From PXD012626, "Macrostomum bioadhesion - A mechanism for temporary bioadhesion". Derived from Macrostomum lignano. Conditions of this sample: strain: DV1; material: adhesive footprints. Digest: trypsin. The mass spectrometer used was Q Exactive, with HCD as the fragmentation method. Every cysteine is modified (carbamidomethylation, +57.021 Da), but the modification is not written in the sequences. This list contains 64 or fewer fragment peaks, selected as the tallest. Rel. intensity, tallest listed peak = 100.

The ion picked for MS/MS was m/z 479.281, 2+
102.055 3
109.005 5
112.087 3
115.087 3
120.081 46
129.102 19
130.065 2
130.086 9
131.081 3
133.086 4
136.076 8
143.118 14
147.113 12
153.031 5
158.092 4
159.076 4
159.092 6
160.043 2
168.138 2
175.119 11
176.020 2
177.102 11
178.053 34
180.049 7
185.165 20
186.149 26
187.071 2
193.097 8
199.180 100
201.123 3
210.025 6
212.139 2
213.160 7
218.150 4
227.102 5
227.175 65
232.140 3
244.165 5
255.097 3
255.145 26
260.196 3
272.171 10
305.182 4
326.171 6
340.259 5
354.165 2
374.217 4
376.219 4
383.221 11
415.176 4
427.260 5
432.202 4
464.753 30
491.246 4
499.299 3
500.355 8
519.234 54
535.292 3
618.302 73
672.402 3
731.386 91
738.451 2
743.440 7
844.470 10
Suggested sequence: LLIVSCPR, almost certain
Modified residues: only the fixed ones
Elemental formula: C42H76N12O11S
Bond coverage: 7 of 7
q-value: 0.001
Residues the ladder does not order: none
Peak identities: y1 175.119; y2 272.171; y3 432.202; y4 519.234; y5 618.302; y6 731.386; y7 844.470; b2 227.175; b3 340.259; y1-NH3 158.092; y2-NH3 255.145; y3-NH3 415.176; a2 199.180; internal-IV-CO 185.165; internal-IV 213.160; imm R-NH3 112.087